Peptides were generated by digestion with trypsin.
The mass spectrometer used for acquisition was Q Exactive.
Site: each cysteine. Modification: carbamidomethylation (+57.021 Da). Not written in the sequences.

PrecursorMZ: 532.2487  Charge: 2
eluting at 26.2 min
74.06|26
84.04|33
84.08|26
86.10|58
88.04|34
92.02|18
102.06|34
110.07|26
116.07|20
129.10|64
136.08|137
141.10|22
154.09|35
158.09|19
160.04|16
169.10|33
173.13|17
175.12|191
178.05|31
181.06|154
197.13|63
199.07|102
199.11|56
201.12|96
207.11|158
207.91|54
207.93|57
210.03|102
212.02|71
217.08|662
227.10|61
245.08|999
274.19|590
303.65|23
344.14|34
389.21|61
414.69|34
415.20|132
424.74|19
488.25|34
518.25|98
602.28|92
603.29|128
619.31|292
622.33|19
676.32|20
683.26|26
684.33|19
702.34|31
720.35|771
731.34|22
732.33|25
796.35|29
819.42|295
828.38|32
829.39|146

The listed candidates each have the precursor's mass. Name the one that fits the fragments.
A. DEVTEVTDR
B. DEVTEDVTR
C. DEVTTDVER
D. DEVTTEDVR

The answer is DEVTTEDVR, option D.

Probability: 99%
Peak identities: 175.12 -> y1, 274.19 -> y2, 389.21 -> y3, 518.25 -> y4, 619.31 -> y5, 720.35 -> y6, 819.42 -> y7, 245.08 -> b2, 344.14 -> b3, 158.09 -> y1-NH3, 702.34 -> y6-H2O, 88.04 -> a1, 217.08 -> a2, 173.13 -> internal-VT-CO, 201.12 -> internal-VT, 74.06 -> imm(T), 84.04 -> imm(E-H2O), 102.06 -> imm(E)